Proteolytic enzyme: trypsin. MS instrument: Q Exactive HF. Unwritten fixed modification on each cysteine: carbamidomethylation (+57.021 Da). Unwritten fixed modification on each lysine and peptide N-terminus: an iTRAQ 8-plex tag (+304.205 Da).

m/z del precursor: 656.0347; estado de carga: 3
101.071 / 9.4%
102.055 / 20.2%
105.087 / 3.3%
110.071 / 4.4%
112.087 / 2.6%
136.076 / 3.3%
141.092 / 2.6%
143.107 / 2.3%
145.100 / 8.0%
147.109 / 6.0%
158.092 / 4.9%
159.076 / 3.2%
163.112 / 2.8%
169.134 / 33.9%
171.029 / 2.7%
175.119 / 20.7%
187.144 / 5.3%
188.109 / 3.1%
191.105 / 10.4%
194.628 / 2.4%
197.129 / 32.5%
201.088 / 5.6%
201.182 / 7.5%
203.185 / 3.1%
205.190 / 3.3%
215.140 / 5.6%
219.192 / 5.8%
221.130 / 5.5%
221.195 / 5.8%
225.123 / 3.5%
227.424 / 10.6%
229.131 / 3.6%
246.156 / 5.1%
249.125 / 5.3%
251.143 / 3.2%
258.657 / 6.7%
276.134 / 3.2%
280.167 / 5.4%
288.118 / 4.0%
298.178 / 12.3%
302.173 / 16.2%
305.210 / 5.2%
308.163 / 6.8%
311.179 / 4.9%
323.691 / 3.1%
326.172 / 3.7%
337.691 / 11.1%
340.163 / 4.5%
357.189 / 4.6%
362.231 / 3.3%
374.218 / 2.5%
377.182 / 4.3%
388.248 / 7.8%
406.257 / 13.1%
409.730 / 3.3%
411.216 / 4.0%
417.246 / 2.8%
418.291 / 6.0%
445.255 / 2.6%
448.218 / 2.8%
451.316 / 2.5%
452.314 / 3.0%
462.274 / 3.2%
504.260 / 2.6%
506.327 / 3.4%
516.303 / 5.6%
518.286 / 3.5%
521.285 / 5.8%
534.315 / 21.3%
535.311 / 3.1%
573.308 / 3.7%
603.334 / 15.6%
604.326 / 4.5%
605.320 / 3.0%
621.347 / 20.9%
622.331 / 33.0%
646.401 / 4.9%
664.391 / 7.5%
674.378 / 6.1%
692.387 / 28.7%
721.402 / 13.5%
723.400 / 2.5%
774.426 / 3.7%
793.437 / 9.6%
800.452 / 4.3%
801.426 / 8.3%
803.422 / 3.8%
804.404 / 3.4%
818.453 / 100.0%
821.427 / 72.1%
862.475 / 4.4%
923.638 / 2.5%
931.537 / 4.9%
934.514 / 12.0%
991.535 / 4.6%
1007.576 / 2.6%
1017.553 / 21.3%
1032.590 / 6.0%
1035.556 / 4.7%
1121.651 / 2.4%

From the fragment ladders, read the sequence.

The precursor at m/z 656.0347 with charge 3+ has a neutral mass of 1965.082 Da.

The y-ion series, read from the C-terminus, with a start of 19.018 (water plus a proton):
y1 175.119: +156.101 = R
y2 246.156: +71.037 = A
y3 374.218: +128.062 = Q
y4 521.285: +147.067 = F
y5 622.331: +101.046 = T
y6 721.402: +99.071 = V
y7 818.453: +97.051 = P
y8 931.537: +113.084 = L/I
y9 1032.590: +101.053 = T
Going from the last y ion to the whole peptide (MH+): 933.50 = a gap, not read here

b ions read from the N-terminal end; the starting point is a proton (1.007):
b1 406.257: +405.250 = T with the terminal +304.21
b2 534.315: +128.058 = Q
b3 621.347: +87.032 = S
b4 692.387: +71.040 = A
b5 821.427: +129.040 = E
b6 934.514: +113.087 = L/I
b7 1035.556: +101.042 = T

The sequence assigned to this spectrum is TQSAEITIPVTFQAR, and its computed mass is 1965.084 Da. Telling L from I takes more than these masses.

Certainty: 0.99
Peak annotations:
* 818.453 = y7
* 821.427 = b5
* 169.134 = int PV-CO
* 622.331 = y5
* 197.129 = int PV
* 692.387 = b4
* 1017.553 = b7-H2O
* 534.315 = b2
* 621.347 = b3
* 175.119 = y1
* 102.055 = immonium E
* 603.334 = b3-H2O
* 721.402 = y6
* 406.257 = b1
* 298.178 = int PVT
* 934.514 = b6
* 793.437 = a5
* 101.071 = immonium Q
* 801.426 = y7-NH3
* 664.391 = a4
* 674.378 = b4-H2O
* 1032.590 = y9
* 521.285 = y4
* 516.303 = b2-H2O
* 215.140 = int IT
* 201.088 = int AE
* 221.130 = int TF-CO
* 280.167 = int PVT-H2O
* 187.144 = int IT-CO
* 249.125 = int TF
* 246.156 = y2
* 158.092 = y1-NH3
* 931.537 = y8
* 1035.556 = b7
* 357.189 = y3-NH3
* 604.326 = b3-NH3
* 377.182 = int TFQ
* 800.452 = y7-H2O
* 288.118 = int SAE
* 803.422 = b5-H2O
* 229.131 = y2-NH3
* 804.404 = b5-NH3
* 506.327 = a2
* 409.730 = y7++
* 276.134 = int FQ
* 159.076 = int SA
* 448.218 = int TFQA
* 112.087 = immonium R-NH3
* 504.260 = y4-NH3
* 374.218 = y3